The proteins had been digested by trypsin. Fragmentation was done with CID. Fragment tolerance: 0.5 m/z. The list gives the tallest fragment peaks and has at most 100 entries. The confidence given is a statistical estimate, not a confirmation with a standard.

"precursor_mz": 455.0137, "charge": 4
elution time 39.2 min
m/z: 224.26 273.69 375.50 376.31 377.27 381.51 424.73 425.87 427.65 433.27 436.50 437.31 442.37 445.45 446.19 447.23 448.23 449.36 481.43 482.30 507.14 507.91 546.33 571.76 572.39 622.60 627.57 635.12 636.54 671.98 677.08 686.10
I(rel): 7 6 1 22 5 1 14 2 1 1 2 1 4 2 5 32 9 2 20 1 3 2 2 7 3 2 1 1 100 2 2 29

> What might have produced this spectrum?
{"[TMT6plex]-HEIQIYEEVAK[TMT6plex]": "99%"}

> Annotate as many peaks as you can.
224.26 -> y2++, 273.69 -> y3++, 376.31 -> y1, 377.27 -> y1 isotope, 447.23 -> y2, 448.23 -> y2 isotope, 507.14 -> b6++, 571.76 -> b7++, 636.54 -> b8++, 686.10 -> b9++

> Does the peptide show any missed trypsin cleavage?
No site was missed.